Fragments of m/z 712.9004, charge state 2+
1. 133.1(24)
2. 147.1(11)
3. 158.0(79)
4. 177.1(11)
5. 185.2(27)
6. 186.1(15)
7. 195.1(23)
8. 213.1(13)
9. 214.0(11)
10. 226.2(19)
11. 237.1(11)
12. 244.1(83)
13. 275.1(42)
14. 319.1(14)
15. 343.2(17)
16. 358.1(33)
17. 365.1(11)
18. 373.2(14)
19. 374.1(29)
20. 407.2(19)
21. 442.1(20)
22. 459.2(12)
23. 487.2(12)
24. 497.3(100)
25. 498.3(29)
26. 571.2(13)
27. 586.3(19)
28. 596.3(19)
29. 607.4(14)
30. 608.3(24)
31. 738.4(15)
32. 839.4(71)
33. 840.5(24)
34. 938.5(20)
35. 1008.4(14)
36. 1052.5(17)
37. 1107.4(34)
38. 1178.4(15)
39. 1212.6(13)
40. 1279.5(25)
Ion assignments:
147.1 → y1
185.2 → a2
195.1 → b2-H2O
213.1 → b2
226.2 → y2-H2O
244.1 → y2
343.2 → y3
373.2 → b3
459.2 → a4
487.2 → b4
497.3 → y5
498.3 → y5 M+1
586.3 → b5
608.3 → y6-NH3
738.4 → y7
839.4 → y8
840.5 → y8 M+1
938.5 → y9
1008.4 → b9-NH3
1052.5 → y10
1212.6 → y11
Proposed sequence: VLC[Carbamidomethyl]NVTIQPGVPK
Estimated confidence: 0.99
Mods: carbamidomethylation on C3
Formula: C63H109N17O18S
Explained intensity: 57%
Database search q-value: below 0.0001
Species: Trichodesmium erythraeum
Residues whose order the peaks leave open: V1-L2, I7-Q8, P9-G10

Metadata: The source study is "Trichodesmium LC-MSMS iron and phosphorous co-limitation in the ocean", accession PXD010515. Derived from Trichodesmium erythraeum IMS101. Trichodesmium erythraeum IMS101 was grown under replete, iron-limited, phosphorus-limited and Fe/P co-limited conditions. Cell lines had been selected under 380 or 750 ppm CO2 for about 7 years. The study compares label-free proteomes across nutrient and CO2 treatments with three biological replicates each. Proteins were proteolysed with trypsin. Run on Orbitrap Fusion. Expect fragment mass errors of up to 0.5 m/z.